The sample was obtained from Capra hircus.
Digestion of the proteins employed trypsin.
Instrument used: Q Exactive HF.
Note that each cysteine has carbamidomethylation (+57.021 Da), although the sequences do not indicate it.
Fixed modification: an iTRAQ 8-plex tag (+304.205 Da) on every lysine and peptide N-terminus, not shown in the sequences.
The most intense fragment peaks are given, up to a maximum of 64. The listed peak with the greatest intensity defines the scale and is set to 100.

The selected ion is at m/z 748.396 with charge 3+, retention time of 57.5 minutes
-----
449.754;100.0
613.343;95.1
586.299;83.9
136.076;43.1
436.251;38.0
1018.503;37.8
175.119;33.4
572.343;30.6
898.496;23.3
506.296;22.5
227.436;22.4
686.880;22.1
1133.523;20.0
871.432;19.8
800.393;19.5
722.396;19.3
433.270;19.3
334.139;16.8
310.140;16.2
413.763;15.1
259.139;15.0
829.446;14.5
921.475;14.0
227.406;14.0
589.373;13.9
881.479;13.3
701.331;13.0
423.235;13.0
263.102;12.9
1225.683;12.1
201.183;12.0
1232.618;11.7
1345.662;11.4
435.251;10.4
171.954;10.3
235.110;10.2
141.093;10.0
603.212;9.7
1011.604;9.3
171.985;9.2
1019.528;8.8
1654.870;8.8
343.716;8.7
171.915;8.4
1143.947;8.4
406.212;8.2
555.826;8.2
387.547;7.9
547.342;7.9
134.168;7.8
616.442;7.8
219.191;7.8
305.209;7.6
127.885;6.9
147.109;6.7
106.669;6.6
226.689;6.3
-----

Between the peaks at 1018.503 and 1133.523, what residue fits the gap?
That is a gap of 115.020, so it matches aspartate (D) (residue mass 115.027).

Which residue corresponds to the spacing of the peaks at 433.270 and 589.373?
A residue mass of 156.101, that of arginine (R), matches the observed gap of 156.103.

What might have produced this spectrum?
QRPPDLVDFAVDYFTR
Match confidence: 99%

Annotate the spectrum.
m/z 136.076: imm. Y
m/z 175.119: y1
m/z 235.110: int(DF-CO)
m/z 259.139: y2-NH3
m/z 263.102: int(DF)
m/z 310.140: int(PPD)
m/z 334.139: int(DFA)
m/z 343.716: b3²⁺
m/z 406.212: y3-NH3
m/z 423.235: y3
m/z 433.270: b1
m/z 449.754: b5²⁺
m/z 506.296: b6²⁺
m/z 555.826: b7²⁺
m/z 572.343: b2-NH3
m/z 586.299: y4
m/z 589.373: b2
m/z 613.343: b8²⁺
m/z 686.880: b9²⁺
m/z 701.331: y5
m/z 722.396: b10²⁺
m/z 800.393: y6
m/z 829.446: b12²⁺
m/z 871.432: y7
m/z 881.479: b5-NH3
m/z 898.496: b5
m/z 1011.604: b6
m/z 1018.503: y8
m/z 1133.523: y9
m/z 1225.683: b8
m/z 1345.662: y11

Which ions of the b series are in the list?
b1, b2, b3, b5, b6, b7, b8, b9, b10 and b12.

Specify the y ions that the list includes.
y1, y3, y4, y5, y6, y7, y8, y9 and y11.

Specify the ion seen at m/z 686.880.
Ion: b9²⁺. m/z: 686.880. Corresponds to the first 9 residues (QRPPDLVDF), charge 2+.